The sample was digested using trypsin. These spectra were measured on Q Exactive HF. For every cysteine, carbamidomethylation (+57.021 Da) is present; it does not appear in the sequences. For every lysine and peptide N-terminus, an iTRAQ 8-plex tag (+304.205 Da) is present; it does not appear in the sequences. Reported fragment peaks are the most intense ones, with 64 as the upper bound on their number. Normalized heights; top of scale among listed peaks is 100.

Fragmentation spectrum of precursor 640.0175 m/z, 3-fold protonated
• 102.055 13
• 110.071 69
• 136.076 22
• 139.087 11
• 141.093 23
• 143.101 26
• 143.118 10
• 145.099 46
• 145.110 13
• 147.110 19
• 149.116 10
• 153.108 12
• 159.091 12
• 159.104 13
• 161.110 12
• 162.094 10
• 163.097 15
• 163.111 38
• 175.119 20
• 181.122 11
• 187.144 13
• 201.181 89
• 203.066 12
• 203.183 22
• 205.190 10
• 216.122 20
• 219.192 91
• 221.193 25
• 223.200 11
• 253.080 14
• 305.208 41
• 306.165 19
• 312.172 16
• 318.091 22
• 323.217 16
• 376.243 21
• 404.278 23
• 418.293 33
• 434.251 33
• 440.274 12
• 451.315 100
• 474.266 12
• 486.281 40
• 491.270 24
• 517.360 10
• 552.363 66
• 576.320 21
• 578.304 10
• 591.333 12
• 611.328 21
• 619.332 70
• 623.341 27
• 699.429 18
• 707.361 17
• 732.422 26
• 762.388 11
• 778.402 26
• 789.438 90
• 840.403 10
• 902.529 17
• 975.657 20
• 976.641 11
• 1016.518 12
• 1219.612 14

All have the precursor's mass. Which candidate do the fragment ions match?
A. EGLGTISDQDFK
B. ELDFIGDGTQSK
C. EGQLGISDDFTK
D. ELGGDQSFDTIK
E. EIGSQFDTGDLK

EGQLGISDDFTK, option C.

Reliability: 99%
Peaks accounted for: {"y1": 451.32, "y2": 552.36, "y3": 699.43, "y6": 1016.52, "b1": 434.25, "b2": 491.27, "b3": 619.33, "b4": 732.42, "b5": 789.44, "b6": 902.53, "b9": 1219.61, "a3": 591.33, "int(SDD)": 318.09, "imm(E)": 102.06}